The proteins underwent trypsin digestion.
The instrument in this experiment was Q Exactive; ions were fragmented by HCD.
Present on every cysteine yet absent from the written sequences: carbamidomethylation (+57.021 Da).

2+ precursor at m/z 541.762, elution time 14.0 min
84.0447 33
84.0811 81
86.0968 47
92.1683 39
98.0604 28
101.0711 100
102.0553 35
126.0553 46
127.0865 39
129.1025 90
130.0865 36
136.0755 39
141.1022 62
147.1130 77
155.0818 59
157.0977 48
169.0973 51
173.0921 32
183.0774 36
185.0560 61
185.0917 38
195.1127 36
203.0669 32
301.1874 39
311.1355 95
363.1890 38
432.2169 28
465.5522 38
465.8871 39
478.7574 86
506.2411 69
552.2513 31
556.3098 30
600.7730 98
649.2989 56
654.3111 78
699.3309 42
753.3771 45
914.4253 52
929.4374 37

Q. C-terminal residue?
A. Lysine, written K.

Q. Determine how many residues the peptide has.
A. 11 residues long.

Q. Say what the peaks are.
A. 84.0447 immonium Q-NH3, 84.0811 immonium K-NH3, 101.0711 immonium Q, 129.1025 y1-H2O, 130.0865 y1-NH3, 141.1022 a2, 147.1130 y1, 169.0973 b2, 506.2411 y10++, 699.3309 y7, 914.4253 y9

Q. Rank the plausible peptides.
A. APSQFSSSGSK
Est. probability: 99%